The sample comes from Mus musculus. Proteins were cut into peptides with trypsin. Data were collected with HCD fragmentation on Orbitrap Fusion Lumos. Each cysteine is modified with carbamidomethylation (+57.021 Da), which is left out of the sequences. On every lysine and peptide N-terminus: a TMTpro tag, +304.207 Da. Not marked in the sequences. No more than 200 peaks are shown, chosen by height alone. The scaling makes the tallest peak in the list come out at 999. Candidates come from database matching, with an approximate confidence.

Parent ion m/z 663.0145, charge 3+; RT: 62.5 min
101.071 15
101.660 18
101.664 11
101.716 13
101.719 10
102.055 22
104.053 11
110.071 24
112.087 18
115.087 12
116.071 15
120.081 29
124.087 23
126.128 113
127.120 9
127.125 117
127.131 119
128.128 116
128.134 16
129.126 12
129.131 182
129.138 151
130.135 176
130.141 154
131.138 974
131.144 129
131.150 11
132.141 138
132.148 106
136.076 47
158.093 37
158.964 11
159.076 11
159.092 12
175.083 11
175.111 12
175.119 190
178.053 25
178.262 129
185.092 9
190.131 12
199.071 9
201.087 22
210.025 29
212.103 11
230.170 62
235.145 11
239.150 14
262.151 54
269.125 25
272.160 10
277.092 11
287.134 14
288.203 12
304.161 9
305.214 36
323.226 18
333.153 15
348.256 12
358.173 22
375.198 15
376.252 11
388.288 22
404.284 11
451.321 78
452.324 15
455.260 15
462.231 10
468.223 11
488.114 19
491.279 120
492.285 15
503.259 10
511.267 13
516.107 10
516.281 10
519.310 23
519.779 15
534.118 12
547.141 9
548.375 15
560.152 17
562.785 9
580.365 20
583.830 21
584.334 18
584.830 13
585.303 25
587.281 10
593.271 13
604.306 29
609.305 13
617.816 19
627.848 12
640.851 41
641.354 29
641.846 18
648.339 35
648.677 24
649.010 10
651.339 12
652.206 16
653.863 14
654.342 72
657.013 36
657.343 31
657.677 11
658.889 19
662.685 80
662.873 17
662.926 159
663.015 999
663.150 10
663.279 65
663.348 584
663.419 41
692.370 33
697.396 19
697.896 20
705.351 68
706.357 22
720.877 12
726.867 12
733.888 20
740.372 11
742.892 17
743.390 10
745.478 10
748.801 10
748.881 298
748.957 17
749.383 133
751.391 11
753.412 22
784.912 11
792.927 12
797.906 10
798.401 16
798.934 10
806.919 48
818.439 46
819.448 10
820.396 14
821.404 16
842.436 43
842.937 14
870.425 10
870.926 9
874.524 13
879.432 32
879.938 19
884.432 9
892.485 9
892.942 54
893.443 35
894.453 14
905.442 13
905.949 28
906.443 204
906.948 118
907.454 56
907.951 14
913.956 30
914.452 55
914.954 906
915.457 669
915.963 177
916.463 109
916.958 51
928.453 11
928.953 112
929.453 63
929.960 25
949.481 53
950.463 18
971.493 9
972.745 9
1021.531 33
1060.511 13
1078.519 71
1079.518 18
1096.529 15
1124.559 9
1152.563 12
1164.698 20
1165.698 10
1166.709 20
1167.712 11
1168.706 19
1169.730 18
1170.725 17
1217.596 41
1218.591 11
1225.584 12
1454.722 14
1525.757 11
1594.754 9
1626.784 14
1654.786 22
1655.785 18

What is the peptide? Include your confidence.
ADYVREMLTTQAER
Match confidence: very high, 99%

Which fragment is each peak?
101.071: Q immonium; 102.055: E immonium; 104.053: M immonium; 112.087: R-NH3 immonium; 126.128: reporter ion; 127.120: reporter ion; 127.125: reporter ion; 127.131: reporter ion; 128.128: reporter ion; 128.134: reporter ion; 129.126: reporter ion; 129.131: reporter ion; 129.138: reporter ion; 130.135: reporter ion; 130.141: reporter ion; 131.138: reporter ion; 131.144: reporter ion; 131.150: reporter ion; 132.141: reporter ion; 132.148: reporter ion; 136.076: Y immonium; 158.093: y1-NH3; 175.119: y1; 287.134: y2-NH3; 304.161: y2; 305.214: cleaved tag; 348.256: a1; 358.173: y3-NH3; 375.198: y3; 376.252: b1; 455.260: b5 2+; 491.279: b2; 492.285: b2 13C; 503.259: y4; 511.267: b6-NH3 2+; 519.779: b6 2+; 585.303: b7 2+; 587.281: y5-NH3; 604.306: y5; 609.305: y10-NH3 2+; 617.816: y10 2+; 641.846: b8 2+; 654.342: b3; 657.013: parent-H2O 3+; 657.343: parent-H2O 3+ 13C; 657.677: parent-H2O 3+ 13C2; 663.015: parent 3+; 663.348: parent 3+ 13C; 692.370: b9 2+; 705.351: y6; 706.357: y6 13C; 733.888: b10-H2O 2+; 740.372: y12-NH3 2+; 742.892: b10 2+; 743.390: b10 2+ 13C; 748.881: y12 2+; 749.383: y12 2+ 13C; 753.412: b4; 797.906: b11-H2O 2+; 798.401: b11-NH3 2+; 806.919: b11 2+; 818.439: y7; 819.448: y7 13C; 842.436: b12 2+; 842.937: b12 2+ 13C; 892.485: b5-NH3; 949.481: y8; 1021.531: b6-NH3; 1060.511: y9-H2O; 1078.519: y9; 1079.518: y9 13C; 1152.563: b7-NH3; 1217.596: y10-NH3; 1218.591: y10-NH3 13C; 1594.754: y13-NH3

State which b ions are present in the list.
b1, b2, b3, b4, b5, b6, b7, b8, b9, b10, b11 and b12.

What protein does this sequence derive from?
Myosin regulatory light chain 2, ventricular/cardiac muscle isoform (Myl2, P51667), residues 116 to 129.

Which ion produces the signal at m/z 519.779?
The ion at m/z 519.779 is b6 2+, corresponding to the first 6 residues (ADYVRE), charge 2+.